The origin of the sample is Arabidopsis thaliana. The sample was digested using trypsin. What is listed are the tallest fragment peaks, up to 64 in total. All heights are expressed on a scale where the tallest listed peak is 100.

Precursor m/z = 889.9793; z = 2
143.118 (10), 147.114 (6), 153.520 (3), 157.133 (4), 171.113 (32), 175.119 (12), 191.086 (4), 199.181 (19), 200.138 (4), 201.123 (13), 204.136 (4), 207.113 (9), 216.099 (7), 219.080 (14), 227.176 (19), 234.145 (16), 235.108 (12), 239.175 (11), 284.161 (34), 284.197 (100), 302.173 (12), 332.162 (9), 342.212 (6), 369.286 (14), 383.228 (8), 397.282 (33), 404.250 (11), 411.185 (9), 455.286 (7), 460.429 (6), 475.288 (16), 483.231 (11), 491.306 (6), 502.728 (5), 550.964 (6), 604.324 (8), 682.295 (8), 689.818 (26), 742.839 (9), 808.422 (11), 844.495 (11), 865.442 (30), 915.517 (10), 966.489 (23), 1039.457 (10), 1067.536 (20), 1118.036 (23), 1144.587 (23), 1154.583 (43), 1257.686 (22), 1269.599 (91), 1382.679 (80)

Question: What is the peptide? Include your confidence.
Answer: AVLIIDSTTGGFEAGISK (0.99)

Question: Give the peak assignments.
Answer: 143.12 [a2]; 147.11 [y1]; 171.11 [b2]; 199.18 [int LI-28]; 201.12 [int IS]; 216.10 [int TGG]; 227.18 [int LI]; 234.15 [y2]; 284.20 [b3]; 369.29 [a4]; 397.28 [b4]; 404.25 [y4]; 455.29 [int LIID]; 475.29 [y5]; 604.32 [y6]; 808.42 [y8]; 865.44 [y9]; 966.49 [y10]; 1067.54 [y11]; 1269.60 [y13]; 1382.68 [y14]

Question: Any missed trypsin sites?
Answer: It has none.

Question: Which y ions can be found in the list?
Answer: y1, y2, y4, y5, y6, y8, y9, y10, y11, y13 and y14.